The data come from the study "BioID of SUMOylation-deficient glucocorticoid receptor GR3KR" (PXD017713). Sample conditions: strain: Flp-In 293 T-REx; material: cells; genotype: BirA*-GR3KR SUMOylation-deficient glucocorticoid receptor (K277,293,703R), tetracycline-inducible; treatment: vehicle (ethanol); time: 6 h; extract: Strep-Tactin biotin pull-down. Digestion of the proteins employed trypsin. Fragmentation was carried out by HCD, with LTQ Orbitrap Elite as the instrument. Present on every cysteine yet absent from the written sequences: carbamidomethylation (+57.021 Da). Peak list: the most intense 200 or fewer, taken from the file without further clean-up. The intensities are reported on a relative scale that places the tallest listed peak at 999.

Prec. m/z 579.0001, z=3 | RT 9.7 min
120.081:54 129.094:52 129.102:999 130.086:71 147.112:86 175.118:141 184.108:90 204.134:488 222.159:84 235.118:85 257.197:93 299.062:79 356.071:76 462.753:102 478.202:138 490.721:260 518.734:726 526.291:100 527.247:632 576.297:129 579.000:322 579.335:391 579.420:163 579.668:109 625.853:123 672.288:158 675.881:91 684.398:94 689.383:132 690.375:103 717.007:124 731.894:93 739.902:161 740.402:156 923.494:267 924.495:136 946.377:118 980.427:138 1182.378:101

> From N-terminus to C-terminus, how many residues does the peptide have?
Peptide length = 17 residues.

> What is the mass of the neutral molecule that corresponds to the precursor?
1733.978 Da, which is the difference m/z − 1.00728 multiplied by 3.

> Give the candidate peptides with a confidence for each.
KKEVAGAKPHITAAEGK
Reliability: very strong, 99%
Other contenders: none close

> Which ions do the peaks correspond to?
129.102 b2++, 130.086 y1-NH3+, 147.112 y1+, 204.134 y2+, 235.118 int(PH), 257.197 b2+, 526.291 y10++, 576.297 y6+, 579.000 parent+++, 579.335 parent+++ M+1, 579.668 parent+++ M+2, 625.853 y13++, 684.398 b7+, 689.383 y7+, 739.902 y15++, 740.402 y15++ M+1, 923.494 y9+, 924.495 y9+ M+1

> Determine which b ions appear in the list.
b2 and b7.

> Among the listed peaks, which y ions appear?
y1, y2, y6, y7, y9, y10, y13 and y15.

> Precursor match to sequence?
The calculated m/z comes out at 579.0002, for an error of -0.2 ppm.